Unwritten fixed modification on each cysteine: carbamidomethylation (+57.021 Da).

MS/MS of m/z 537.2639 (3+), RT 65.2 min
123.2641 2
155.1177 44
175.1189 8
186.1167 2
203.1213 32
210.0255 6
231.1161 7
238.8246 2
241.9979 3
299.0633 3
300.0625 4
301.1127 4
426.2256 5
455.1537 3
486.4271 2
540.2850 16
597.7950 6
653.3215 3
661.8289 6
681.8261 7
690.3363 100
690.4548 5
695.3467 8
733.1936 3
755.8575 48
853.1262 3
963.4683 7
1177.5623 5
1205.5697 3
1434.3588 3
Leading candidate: VMGQDVERGTFSQR (confidence 99%)
Modified residues: none
Formula: C66H108N22O23S
Theoretical neutral mass: 1608.7678 Da
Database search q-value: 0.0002
Peak annotations: y_1 at 175.12 | a_2 at 203.12 | b_2 at 231.12 | internal-GQD at 301.11 | y_7 2+ at 426.23 | y_9 2+ at 540.29 | y_10 2+ at 597.80 | y_11 2+ at 661.83 | y_12-NH3 2+ at 681.83 | y_12 2+ at 690.34 | y_6 at 695.35 | y_13 2+ at 755.86 | y_8-NH3 at 963.47 | y_10-NH3 at 1177.56

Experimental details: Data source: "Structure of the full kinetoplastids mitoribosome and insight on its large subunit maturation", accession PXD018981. Species in the dataset: Leishmania tarentolae and Trypanosoma cruzi cruzi. Protease for the digest: trypsin. The measurements were made on Q Exactive.